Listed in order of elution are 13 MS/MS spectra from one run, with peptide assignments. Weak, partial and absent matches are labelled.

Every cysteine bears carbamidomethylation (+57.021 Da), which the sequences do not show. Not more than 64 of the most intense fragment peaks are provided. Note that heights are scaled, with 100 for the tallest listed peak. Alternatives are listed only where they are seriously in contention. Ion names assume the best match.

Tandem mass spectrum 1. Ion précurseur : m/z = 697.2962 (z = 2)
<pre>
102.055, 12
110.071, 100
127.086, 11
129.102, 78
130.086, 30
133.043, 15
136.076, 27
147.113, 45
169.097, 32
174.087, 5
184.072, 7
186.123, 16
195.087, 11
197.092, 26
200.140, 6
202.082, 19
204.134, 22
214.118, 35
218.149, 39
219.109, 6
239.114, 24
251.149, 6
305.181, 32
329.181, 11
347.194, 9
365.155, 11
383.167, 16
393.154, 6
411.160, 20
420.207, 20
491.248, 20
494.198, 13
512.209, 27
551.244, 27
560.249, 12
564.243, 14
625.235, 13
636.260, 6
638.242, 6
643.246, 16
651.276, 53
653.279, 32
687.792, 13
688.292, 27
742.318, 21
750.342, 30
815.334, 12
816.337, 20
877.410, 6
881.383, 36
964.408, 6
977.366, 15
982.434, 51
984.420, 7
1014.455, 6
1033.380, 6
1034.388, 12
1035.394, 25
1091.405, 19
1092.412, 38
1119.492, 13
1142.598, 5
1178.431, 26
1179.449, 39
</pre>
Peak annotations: y1+ +K = 147.113, y2+ +A = 218.149, y3+ +E = 347.194, y5+ +GC = 564.243, y6+ +S = 651.276, y7+ +V = 750.342, y8+ +M = 881.383, y9+ +T = 982.434, y10+ +H = 1119.492, y10++ = 560.249, b4+ = 411.160, b5+ +T = 512.209, b6+ +M = 643.246, b7+ +V = 742.318, y1-H2O+ = 129.102, y1-NH3+ = 130.086, y2-H2O+ = 200.140, y3-H2O+ = 329.181, y10-H2O++ = 551.244, b4-H2O+ = 393.154, b5-H2O+ = 494.198, b6-H2O+ = 625.235, a4+ = 383.167, precursor-H2O++ = 687.792, int(TH) = 239.114, Imm-E = 102.055, Imm-H = 110.071, Imm-C(cam) = 133.043, precursor-H2O++ isotope = 688.292
Best match: DGTHTMVSGCEAK at M+1
Chance of being right: 0.99
Runners-up: none
Mods: only the fixed ones | Formula: C54H89N17O22S2 | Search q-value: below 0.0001

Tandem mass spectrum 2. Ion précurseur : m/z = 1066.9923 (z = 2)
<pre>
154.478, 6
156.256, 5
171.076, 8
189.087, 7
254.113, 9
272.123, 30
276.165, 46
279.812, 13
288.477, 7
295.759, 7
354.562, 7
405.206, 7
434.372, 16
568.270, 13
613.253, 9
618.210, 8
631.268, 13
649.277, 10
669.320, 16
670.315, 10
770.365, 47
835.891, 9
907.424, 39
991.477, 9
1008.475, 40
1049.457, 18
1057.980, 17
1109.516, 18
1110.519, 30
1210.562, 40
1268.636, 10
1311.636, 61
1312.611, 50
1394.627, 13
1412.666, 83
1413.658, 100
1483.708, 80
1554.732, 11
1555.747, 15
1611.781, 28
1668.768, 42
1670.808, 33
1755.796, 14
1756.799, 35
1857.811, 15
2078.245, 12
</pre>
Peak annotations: y2+ +TR = 276.165, y3+ +E = 405.206, y4+ +Y = 568.270, y5+ +T = 669.320, y6+ +T = 770.365, y7+ +H = 907.424, y8+ +T = 1008.475, y9+ +T = 1109.516, y10+ +T = 1210.562, y11+ +T = 1311.636, y12+ +T = 1412.666, y13+ +A = 1483.708, y14+ +A = 1554.732, y15+ +G = 1611.781, y16+ +G = 1668.768, y17+ +S = 1755.796, b2+ +ST = 189.087, b8+ = 649.277, b2-H2O+ = 171.076, b3-H2O+ = 272.123, b8-H2O+ = 631.268, precursor-NH3++ = 1057.980, y9+ isotope = 1110.519, y12+ isotope = 1413.658, y14+ isotope = 1555.747, y17+ isotope = 1756.799
Best match: STTSSGGAATTTTTHTTYETR at M+1
Chance of being right: 0.99
Runners-up: none
Mods: none | Formula: C85H138N26O38 | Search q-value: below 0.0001

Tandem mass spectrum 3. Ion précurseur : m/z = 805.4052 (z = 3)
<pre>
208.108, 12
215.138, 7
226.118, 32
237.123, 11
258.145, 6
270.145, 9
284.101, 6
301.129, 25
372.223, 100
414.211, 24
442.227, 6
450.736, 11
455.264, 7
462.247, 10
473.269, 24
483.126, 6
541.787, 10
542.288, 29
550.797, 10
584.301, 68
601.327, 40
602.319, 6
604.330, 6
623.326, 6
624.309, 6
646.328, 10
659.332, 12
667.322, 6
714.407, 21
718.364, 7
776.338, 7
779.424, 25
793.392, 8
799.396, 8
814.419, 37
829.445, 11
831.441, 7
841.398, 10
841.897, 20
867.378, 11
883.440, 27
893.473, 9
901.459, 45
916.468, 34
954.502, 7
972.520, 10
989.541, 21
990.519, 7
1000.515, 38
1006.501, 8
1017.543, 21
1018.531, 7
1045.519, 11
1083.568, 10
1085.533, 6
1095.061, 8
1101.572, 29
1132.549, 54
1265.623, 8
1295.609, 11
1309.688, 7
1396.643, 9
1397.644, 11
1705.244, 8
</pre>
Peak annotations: y3+ +PQK = 372.223, y4+ +T = 473.269, y6+ +GA = 601.327, y7+ +I = 714.407, y8+ +D = 829.445, y9+ +S = 916.468, y10+ +E = 1045.519, y11+ +S = 1132.549, y12+ +Y = 1295.609, y13+ +T = 1396.643, b2+ +QP = 226.118, b8+ = 831.441, b10+ +SV = 1017.543, y2-NH3+ = 258.145, y4-H2O+ = 455.264, y6-NH3+ = 584.301, y21-H2O++ = 1085.533, b2-H2O+ = 208.108, b4-NH3+ = 462.247, b6-NH3+ = 646.328, b8-NH3+ = 814.419, b9-NH3+ = 901.459, b9-H2O++ = 450.736, b10-NH3+ = 1000.515, b11-NH3+ = 1101.572, b11-H2O++ = 550.797, b16-H2O++ = 841.398, b16-NH3++ = 841.897, a10+ = 989.541, precursor-NH3+++ = 799.396, int(ATP) = 270.145, y13+ isotope = 1397.644
Best match: QPPRPSPASVTYSESDIGATPQK at M+1
Chance of being right: 0.99
Runners-up: none
Mods: none | Formula: C104H165N29O37 | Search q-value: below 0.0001

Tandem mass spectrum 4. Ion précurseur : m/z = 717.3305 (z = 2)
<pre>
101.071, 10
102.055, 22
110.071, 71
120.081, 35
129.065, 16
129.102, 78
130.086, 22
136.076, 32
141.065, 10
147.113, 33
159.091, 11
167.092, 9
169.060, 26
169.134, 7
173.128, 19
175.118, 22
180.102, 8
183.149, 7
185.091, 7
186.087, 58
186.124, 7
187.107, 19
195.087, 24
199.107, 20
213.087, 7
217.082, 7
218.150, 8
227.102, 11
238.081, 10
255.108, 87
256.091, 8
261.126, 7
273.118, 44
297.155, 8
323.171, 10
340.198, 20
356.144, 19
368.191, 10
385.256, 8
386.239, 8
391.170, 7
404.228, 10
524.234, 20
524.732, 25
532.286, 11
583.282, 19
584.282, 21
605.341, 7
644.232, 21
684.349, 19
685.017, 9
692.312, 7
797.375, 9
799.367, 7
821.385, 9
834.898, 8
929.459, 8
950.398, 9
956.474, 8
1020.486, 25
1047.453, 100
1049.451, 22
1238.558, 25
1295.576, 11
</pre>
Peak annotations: y1+ +K = 147.113, y2+ +A = 218.150, y3+ +W = 404.228, y5+ +GA = 532.286, y6+ +C = 692.312, y8+ +EE = 950.398, y9+ +P = 1047.453, y9++ = 524.234, b2+ +GQ = 186.087, b3+ +S = 273.118, y1-H2O+ = 129.102, y1-NH3+ = 130.086, b2-NH3+ = 169.060, b3-H2O+ = 255.108, b3-NH3+ = 256.091, b4-H2O+ = 368.191, int(PEE) = 356.144, int(PEECGA) = 644.232, Imm-Q = 101.071, Imm-E = 102.055, Imm-W = 159.091, y9++ isotope = 524.732
Best match: GQSLPEECGAWAK at M+1
Chance of being right: 0.99
Runners-up: none
Mods: only the fixed ones | Formula: C61H93N17O21S | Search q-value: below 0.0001

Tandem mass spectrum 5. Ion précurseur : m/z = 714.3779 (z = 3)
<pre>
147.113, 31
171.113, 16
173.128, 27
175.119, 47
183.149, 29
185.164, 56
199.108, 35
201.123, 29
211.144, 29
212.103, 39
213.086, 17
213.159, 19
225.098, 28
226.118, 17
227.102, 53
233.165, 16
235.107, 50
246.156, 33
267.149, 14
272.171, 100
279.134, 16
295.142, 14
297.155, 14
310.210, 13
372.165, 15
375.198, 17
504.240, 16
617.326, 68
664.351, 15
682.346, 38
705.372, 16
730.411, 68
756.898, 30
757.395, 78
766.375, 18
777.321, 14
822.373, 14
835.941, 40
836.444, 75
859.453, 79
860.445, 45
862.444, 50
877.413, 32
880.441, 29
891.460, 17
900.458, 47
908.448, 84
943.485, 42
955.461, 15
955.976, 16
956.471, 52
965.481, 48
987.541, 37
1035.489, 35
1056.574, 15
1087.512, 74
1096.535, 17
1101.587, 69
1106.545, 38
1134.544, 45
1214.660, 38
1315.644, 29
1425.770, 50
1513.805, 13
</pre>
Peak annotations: y1+ +R = 175.119, y2+ +A = 246.156, y3+ +E = 375.198, y4+ +E = 504.240, y5+ +L = 617.326, y6+ +L = 730.411, y7+ +E = 859.453, y8+ +K = 987.541, y9+ +N = 1101.587, y10+ +L = 1214.660, y12+ +PN = 1425.770, y13++ +S = 756.898, y15++ +GT = 835.941, y16++ +E = 900.458, b2+ +VL = 213.159, y16-H2O++ = 891.460, y17-NH3++ = 955.976, b9-H2O+ = 908.448, a2+ = 185.164, y13++ isotope = 757.395, y15++ isotope = 836.444, y17-NH3++ isotope = 956.471
Best match: VLQEGTSPNLNKELLEEAR at M+1
Chance of being right: 0.95
Runners-up: VLQ[Deamidated]EGTSPNLNKELLEEAR (prob. 0.05)
Mods: none | Formula: C91H154N26O33 | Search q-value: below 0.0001

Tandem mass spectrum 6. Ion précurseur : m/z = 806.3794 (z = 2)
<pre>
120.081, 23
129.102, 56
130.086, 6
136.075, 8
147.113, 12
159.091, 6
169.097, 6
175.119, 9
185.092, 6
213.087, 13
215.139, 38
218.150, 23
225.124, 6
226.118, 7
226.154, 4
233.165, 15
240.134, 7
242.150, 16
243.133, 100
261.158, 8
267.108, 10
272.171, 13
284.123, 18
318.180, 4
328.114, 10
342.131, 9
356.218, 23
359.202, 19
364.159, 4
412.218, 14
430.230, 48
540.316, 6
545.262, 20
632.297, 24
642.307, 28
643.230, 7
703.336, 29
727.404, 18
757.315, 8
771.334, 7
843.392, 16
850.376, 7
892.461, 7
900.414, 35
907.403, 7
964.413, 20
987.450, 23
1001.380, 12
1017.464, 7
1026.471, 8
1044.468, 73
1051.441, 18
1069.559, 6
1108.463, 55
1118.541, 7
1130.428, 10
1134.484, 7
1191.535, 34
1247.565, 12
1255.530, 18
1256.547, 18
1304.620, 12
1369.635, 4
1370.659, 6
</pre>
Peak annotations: y1+ +R = 175.119, y2+ +P = 272.171, y3+ +S = 359.202, y5+ +GE = 545.262, y6+ +S = 632.297, y7+ +A = 703.336, y8+ +M[Oxidation] = 850.376, y9+ +G = 907.403, y10+ +G = 964.413, y11+ +S = 1051.441, y12+ +G = 1108.463, y13+ +F = 1255.530, b2+ +LE = 243.133, b3+ +L = 356.218, y9-CH4SO+ = 843.392, y10-CH4SO+ = 900.414, y11-CH4SO+ = 987.450, y12-CH4SO+ = 1044.468, y13-CH4SO+ = 1191.535, y14-CH4SO+ = 1304.620, b2-H2O+ = 225.124, a2+ = 215.139, int(LFG) = 318.180, Imm-F = 120.081
Best match: LELFGSGGM[Oxidation]ASGESPR at M+1
Chance of being right: 0.99
Runners-up: none
Mods: oxidation on M9 | Formula: C67H107N19O25S | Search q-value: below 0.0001

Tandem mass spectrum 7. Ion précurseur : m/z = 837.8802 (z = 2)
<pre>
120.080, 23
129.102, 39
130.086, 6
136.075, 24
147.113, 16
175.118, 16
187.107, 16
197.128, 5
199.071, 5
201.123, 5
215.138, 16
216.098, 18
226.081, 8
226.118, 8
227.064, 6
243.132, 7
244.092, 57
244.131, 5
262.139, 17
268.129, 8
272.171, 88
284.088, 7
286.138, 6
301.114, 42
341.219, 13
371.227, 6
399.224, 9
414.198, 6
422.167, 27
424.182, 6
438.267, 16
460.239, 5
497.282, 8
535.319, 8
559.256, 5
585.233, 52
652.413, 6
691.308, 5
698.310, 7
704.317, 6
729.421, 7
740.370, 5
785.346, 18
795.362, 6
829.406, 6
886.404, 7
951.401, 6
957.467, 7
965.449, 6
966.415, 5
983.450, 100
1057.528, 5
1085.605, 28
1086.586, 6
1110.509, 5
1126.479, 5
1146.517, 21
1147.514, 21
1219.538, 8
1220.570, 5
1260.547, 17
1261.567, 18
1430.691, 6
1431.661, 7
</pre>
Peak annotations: y1+ +K = 147.113, y2+ +D = 262.139, y3+ +C = 422.167, y4+ +Y = 585.233, y5+ +I = 698.310, y6+ +S = 785.346, y7+ +T = 886.404, y8+ +P = 983.450, y9+ +Y = 1146.517, y10+ +N = 1260.547, b2+ +NE = 244.092, b3+ +G = 301.114, b4+ +L = 414.198, b6+ +NY = 691.308, y1-H2O+ = 129.102, y1-NH3+ = 130.086, y2-H2O+ = 244.131, y8-H2O+ = 965.449, y8-NH3+ = 966.415, b2-H2O+ = 226.081, b2-NH3+ = 227.064, b3-NH3+ = 284.088, a2+ = 216.098, int(SI) = 201.123, int(PTS-H2O) = 268.129, int(PTS) = 286.138, int(PTSI) = 399.224, Imm-Y = 136.075, y9+ isotope = 1147.514
Best match: NEGLNYPTSIYCDK at M+1
Chance of being right: 0.99
Runners-up: none
Mods: only the fixed ones | Formula: C72H108N18O26S | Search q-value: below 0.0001

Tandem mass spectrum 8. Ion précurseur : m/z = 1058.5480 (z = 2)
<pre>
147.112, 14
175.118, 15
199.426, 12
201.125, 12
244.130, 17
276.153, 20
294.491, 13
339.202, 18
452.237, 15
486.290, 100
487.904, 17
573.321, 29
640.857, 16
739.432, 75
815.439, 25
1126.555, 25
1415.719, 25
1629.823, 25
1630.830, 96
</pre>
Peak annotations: y1+ +K = 147.112, y2+ +E = 276.153, y4+ +PL = 486.290, y5+ +S = 573.321, y7+ +EL = 815.439, b2+ +DK = 244.130, b14+ = 1629.823, b3-H2O+ = 339.202, b14+ isotope = 1630.830
Best match: DKLESQNDLEKELSPLEK at M+1
Chance of being right: 0.90
Runners-up: none
Mods: none | Formula: C90H151N23O35 | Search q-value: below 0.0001

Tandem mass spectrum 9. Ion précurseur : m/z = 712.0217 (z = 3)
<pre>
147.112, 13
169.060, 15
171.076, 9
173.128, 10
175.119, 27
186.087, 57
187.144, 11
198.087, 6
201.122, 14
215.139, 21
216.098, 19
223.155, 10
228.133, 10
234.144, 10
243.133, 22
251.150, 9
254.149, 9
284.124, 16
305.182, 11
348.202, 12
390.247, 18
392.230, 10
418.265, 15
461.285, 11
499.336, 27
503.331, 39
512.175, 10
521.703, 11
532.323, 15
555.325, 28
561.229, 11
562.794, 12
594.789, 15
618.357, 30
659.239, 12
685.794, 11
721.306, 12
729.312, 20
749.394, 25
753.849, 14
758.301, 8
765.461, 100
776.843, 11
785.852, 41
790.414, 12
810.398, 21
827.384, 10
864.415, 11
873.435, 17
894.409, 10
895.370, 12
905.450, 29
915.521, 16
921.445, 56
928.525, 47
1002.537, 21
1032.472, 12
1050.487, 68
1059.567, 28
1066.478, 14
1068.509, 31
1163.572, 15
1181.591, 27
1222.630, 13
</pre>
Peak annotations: y1+ +K = 147.112, y2+ +S = 234.144, y3+ +A = 305.182, y4+ +L = 418.265, y5+ +H = 555.325, y7+ +PL = 765.461, y8+ +Y = 928.525, y9+ +M = 1059.567, y10+ +Y = 1222.630, y14++ = 810.398, b2+ +AN = 186.087, y4-NH3++ = 201.122, b2-NH3+ = 169.060, int(PAD) = 284.124, int(PLH) = 348.202, int(PLHL) = 461.285, int(PLHLA) = 532.323, int(PADNY) = 561.229
Best match: ANLNTPADNYMYPLHLASK at M+1
Chance of being right: 0.98
Runners-up: none
Mods: none | Formula: C95H145N25O29S | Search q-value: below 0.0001

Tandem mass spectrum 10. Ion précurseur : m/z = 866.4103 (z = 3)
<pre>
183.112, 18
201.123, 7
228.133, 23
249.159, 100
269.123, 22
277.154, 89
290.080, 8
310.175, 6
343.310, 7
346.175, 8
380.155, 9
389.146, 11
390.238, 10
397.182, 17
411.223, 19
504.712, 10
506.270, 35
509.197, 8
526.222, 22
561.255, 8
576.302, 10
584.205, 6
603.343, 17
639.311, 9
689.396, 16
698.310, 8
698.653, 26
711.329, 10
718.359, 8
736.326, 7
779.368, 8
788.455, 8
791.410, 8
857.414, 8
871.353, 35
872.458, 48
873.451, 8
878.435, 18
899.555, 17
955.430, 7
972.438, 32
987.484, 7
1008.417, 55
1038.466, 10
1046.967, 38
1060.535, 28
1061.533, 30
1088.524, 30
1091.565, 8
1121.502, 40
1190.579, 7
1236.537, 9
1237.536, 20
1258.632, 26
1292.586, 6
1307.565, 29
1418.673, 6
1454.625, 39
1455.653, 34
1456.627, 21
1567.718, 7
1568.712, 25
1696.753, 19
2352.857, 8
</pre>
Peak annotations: y2+ +YK = 310.175, y3+ +T = 411.223, y6+ +NGE = 711.329, y7+ +C = 871.353, y8+ +H = 1008.417, y8++ = 504.712, y9+ +I = 1121.502, y9++ = 561.255, y10+ +D = 1236.537, y11+ +A = 1307.565, y12+ +F = 1454.625, y13+ +L = 1567.718, y14+ +E = 1696.753, y18++ = 1046.967, y19+++ +N = 736.326, b2+ +IY = 277.154, b3+ +L = 390.238, y18-NH3++ = 1038.466, a2+ = 249.159, int(LN) = 228.133, int(NPG) = 269.123, int(PGNQ) = 397.182, int(PGNQE) = 526.222, int(PGNQEL) = 639.311, y10+ isotope = 1237.536, y13+ isotope = 1568.712
Best match: IYLNPGNQELFADIHCNGETYK at M+1
Chance of being right: 0.95
Runners-up: none
Mods: only the fixed ones | Formula: C115H170N30O37S | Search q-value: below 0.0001

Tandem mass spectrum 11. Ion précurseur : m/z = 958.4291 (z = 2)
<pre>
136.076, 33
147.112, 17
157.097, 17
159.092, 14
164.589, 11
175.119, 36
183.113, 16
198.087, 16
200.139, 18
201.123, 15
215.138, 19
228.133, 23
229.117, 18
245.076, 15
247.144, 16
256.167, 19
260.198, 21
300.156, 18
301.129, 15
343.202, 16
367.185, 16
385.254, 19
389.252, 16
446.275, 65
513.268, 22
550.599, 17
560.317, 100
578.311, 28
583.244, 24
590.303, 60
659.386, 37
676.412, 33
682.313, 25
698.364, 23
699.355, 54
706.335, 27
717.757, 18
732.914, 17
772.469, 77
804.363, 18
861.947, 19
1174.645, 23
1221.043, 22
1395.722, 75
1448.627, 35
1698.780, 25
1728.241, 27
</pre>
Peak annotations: none made
Best match: none found

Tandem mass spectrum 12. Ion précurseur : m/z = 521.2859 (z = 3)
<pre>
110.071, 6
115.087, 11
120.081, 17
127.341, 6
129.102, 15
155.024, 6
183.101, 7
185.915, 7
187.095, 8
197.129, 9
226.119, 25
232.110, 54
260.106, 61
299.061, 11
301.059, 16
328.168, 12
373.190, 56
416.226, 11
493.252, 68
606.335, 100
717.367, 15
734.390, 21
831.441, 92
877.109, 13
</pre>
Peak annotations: y4+ = 493.252, y5+ +L = 606.335, y6+ +Q = 734.390, y7+ +P = 831.441, y7++ = 416.226, b2+ +CV = 260.106, b3+ +L = 373.190, y6-NH3+ = 717.367, a2+ = 232.110, int(PQ) = 226.119, Imm-F = 120.081
Best match: CVLFPLPQLGFNR at M+1
Chance of being right: 0.99
Runners-up: none
Mods: only the fixed ones | Formula: C73H113N19O17S | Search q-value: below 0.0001

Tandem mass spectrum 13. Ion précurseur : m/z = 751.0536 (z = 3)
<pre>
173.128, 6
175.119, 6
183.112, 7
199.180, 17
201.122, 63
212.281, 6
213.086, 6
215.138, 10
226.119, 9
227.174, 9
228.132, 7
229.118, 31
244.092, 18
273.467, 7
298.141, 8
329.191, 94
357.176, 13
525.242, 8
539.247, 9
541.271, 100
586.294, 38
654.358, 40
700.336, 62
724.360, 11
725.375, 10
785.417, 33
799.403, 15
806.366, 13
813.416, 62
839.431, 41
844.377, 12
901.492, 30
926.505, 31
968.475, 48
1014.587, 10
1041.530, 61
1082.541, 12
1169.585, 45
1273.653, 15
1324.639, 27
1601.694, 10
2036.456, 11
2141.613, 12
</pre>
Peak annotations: y1+ +R = 175.119, y3+ +GP = 329.191, y5+ +PD = 541.271, y6+ +L = 654.358, y8+ +NA = 839.431, y9+ +E = 968.475, y12+ +DQL = 1324.639, b5+ = 586.294, b6+ +N = 700.336, b7+ +L = 813.416, b8+ +L = 926.505, b9+ +D = 1041.530, b10+ +Q = 1169.585, int(TV-CO) = 173.128, int(TV-H2O) = 183.112, int(LL-CO) = 199.180, int(TV) = 201.122, int(PD) = 213.086, int(LL) = 227.174, int(NL) = 228.132, int(LD) = 229.118, int(DQ) = 244.092, int(LDQ) = 357.176
Best match: RNTVDNLLDQLENALPDGPR at M+1
Chance of being right: 0.99
Runners-up: none
Mods: none | Formula: C94H156N30O34 | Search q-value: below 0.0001

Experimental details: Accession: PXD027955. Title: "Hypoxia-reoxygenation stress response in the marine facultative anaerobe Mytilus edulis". Derived from Mytilus edulis. Sample details: material: digestive gland mitochondria; extract: phosphoprotein enrichment; treatment: hypoxia-reoxygenation (10 min anoxia, 15 min reoxygenation). Proteins were subjected to digestion with trypsin. Acquired on Q Exactive.